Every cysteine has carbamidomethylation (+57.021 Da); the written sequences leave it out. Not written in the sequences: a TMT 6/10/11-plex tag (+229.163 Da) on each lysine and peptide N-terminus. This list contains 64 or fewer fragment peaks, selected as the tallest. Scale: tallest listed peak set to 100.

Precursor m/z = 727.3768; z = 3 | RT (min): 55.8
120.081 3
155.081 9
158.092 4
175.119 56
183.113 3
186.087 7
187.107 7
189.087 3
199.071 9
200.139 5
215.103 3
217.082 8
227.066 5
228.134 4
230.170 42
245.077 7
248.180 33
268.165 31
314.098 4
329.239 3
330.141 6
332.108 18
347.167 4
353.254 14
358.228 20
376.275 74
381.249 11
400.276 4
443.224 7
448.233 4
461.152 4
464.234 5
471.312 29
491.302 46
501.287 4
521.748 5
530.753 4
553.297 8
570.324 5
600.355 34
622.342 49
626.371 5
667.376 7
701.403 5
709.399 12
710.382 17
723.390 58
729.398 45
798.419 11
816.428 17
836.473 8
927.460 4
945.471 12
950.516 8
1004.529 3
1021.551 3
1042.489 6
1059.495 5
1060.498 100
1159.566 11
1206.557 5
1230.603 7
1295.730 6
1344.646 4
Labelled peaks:
* 158.09 = int(AN-CO)
* 186.09 = int(AN)
* 187.11 = int(DV-CO)
* 189.09 = int(ES-CO)
* 199.07 = int(ES-H2O)
* 200.14 = int(NL-CO)
* 215.10 = int(DV)
* 217.08 = int(ES)
* 227.07 = int(ED-H2O)
* 228.13 = int(NL)
* 230.17 = intact tag
* 245.08 = int(ED)
* 314.10 = int(SED-H2O)
* 332.11 = int(SED)
* 358.23 = b1+
* 376.28 = y1+
* 461.15 = int(ESED)
* 471.31 = b2+
* 491.30 = y2+
* 600.36 = b3+
* 622.34 = y3+
* 701.40 = a4+
* 723.39 = y4+
* 729.40 = b4+
* 798.42 = b5-H2O+
* 816.43 = b5+
* 836.47 = y5+
* 927.46 = b6-H2O+
* 945.47 = b6+
* 950.52 = y6+
* 1004.53 = y7-NH3+
* 1021.55 = y7+
* 1042.49 = b7-H2O+
* 1060.50 = b7+
* 1159.57 = b8+
* 1230.60 = b9+
* 1344.65 = b10+
What it could be:
1. QIEESEDVANLTMN(deam)K (0.99)
PTMs: deamidation on N14 | Molecular formula: C86[13C]8H156N20[15N]2O34S | Theoretical neutral mass: 2179.1084 Da | Error: +0.1 ppm | Share of listed intensity explained: 71% | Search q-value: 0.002 | Stretches of unproven order: none

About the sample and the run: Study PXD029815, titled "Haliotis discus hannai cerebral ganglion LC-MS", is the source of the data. Taxon: Haliotis discus hannai. Sample conditions: run type: fraction series; material: cerebral ganglion; time of day: 00:00 (group D) and 12:00 (group L) mixed in TMT set. Proteins were proteolysed with trypsin. Fragmentation was carried out by HCD, with LTQ FT as the instrument.